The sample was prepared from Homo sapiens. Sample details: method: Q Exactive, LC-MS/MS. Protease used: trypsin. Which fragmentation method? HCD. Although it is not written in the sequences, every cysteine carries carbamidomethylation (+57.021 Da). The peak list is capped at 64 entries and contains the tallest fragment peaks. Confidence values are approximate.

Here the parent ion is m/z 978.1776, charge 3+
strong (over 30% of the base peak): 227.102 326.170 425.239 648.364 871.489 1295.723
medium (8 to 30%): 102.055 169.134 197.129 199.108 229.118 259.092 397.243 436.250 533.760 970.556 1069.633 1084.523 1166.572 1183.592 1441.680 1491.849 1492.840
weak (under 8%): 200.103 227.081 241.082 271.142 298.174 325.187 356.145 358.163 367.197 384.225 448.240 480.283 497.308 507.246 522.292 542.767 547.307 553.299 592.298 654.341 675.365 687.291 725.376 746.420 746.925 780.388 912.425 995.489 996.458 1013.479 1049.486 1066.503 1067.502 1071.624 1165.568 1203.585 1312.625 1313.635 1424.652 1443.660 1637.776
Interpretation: QAALLGNEDTAVEEPVPEVVPVQVETAK
Match confidence: 0.99
Alternatives: n/a
Mods: none | Molecular formula: C128H210N32O46 | Mass error: +1.1 ppm | Intensity explained: 90% | Backbone bonds with an ion: 17 of 27 | Measured neutral mass: 2931.511 Da | Stretches of unproven order: Q1-A2, G6-D9, P15-V16, P17-E18, P21-V22, E25-K28
Fragment ions:
y4: 448.240
y5: 547.307
y6: 675.365
y8: 871.489
y8++: 436.250
y9: 970.556
y10: 1069.633
y12: 1295.723
y12++: 648.364
y14: 1491.849
y14++: 746.420
b2: 200.103
b3: 271.142
b4: 384.225
b5: 497.308
b9: 912.425
b10: 1013.479
b11: 1084.523
b12: 1183.592
b13: 1312.625
b14: 1441.680
b16: 1637.776
b4-NH3: 367.197
b5-NH3: 480.283
b8-NH3: 780.388
b10-H2O: 995.489
b10-NH3: 996.458
b11-H2O: 1066.503
b11-NH3: 1067.502
b12-H2O: 1165.568
b12-NH3: 1166.572
b14-NH3: 1424.652
int(PV-CO): 169.134
int(PV): 197.129
int(EP-CO): 199.108
int(EP): 227.102
int(VE): 229.118
int(EE-H2O): 241.082
int(EE): 259.092
int(PVQ): 325.187
int(EPV): 326.170
int(EEP): 356.145
int(VEE): 358.163
int(VPEV): 425.239
int(PVPEV): 522.292
int(PVQVE): 553.299
int(PVQVET): 654.341
imm E: 102.055
b13 iso1: 1313.635